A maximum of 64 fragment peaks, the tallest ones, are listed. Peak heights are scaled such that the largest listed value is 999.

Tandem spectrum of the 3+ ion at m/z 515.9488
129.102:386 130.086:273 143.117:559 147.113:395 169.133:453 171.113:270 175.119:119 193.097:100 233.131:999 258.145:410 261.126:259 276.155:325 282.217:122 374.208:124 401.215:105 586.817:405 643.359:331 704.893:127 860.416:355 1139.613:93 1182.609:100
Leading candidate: M(+15.99)LIAQRPTLTEEK - highly likely, 90%
Calculated mass: 1544.8232 Da | Intensity explained: 62% | Cleavages seen: 4 of 12
Matched peaks:
* 147.113 = y1
* 276.155 = y2
* 586.817 = y10(2+)
* 643.359 = y11(2+)
* 261.126 = b2
* 374.208 = b3
* 129.102 = y1-18
* 130.086 = y1-17
* 258.145 = y2-18
* 233.131 = a2

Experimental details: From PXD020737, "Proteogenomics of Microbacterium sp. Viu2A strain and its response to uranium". The sample was sourced from Microbacterium sp. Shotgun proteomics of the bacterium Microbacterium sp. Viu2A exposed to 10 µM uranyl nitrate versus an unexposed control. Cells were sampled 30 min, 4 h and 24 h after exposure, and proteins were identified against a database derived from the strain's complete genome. Recorded for this sample: strain: Viu2A. Proteolysis was carried out with trypsin. Mass spectrometer used: Q Exactive HF.